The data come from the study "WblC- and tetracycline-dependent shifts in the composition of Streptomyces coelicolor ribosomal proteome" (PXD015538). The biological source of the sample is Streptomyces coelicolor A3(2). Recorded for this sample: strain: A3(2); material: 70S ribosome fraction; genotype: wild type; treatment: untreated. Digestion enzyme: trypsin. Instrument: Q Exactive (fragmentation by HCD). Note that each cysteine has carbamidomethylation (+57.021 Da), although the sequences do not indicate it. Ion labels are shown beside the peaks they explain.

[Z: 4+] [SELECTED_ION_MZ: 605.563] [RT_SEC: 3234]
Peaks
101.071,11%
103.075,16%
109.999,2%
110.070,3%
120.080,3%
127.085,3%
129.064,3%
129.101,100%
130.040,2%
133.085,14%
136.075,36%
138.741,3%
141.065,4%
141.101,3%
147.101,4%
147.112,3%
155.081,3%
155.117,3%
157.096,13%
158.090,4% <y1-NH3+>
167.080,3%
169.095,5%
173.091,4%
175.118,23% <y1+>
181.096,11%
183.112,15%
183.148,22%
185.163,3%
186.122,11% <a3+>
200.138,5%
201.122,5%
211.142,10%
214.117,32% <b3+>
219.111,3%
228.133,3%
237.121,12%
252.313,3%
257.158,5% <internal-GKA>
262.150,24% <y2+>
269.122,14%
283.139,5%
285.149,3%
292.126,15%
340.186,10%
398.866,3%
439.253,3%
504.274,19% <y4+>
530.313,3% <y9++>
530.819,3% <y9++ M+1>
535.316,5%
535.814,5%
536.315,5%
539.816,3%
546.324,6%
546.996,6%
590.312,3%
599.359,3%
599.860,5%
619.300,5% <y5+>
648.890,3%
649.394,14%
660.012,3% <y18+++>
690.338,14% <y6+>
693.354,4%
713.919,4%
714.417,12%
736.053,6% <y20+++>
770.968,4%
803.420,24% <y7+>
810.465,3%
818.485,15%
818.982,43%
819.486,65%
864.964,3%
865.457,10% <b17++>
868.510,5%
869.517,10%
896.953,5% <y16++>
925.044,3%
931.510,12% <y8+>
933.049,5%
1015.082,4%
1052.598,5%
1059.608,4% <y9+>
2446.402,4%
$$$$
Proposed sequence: GGVLDGKAM(+15.99)SADEIKKLADLESR 98%
Calculated mass: 2418.2424 Da; Explained intensity: 25%; Bonds covered: 11 of 22; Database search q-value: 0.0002